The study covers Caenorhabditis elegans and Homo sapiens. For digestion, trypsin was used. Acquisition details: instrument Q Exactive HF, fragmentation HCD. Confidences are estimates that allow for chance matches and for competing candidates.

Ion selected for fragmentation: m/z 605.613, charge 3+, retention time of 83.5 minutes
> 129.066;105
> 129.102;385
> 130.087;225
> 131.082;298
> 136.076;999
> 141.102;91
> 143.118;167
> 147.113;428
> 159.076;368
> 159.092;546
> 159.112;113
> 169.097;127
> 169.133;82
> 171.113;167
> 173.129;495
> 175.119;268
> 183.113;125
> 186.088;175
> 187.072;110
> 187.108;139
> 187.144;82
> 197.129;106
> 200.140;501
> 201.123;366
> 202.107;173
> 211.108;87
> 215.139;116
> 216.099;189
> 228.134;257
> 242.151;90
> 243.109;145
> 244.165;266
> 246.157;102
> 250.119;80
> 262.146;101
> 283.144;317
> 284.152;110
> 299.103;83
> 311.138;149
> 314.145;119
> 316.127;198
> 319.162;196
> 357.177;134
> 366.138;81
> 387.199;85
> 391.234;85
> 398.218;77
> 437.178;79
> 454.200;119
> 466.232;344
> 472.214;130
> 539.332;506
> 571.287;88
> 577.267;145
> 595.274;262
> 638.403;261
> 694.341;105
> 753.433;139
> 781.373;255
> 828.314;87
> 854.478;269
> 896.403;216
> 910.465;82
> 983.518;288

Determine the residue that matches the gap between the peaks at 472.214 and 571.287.
Measured gap 99.073 versus residue mass 99.068: a match to valine (V).

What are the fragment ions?
147.113 y1; 319.162 y3; 466.232 y4; 595.274 y5; 694.341 y6; 781.373 y7; 896.403 y8; 159.076 b2; 216.099 b3; 472.214 b6; 571.287 b7; 129.102 y1-H2O; 130.087 y1-NH3; 577.267 y5-H2O; 454.200 b6-H2O; 131.082 a2; 186.088 int(AGG); 242.151 int(AVA); 243.109 int(GGQ); 314.145 int(AGGQ); 136.076 imm(Y)

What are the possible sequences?
SAGGQAVANYDSVEFGDK - 99%

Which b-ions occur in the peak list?
b2, b3, b6 and b7.

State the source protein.
SCP2 domain-containing protein (dhs-28, Q21481, Caenorhabditis elegans), residues 62 to 79.

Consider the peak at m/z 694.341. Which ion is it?
m/z 694.341 corresponds to y6, i.e. the last 6 residues (VEFGDK), charge 1+.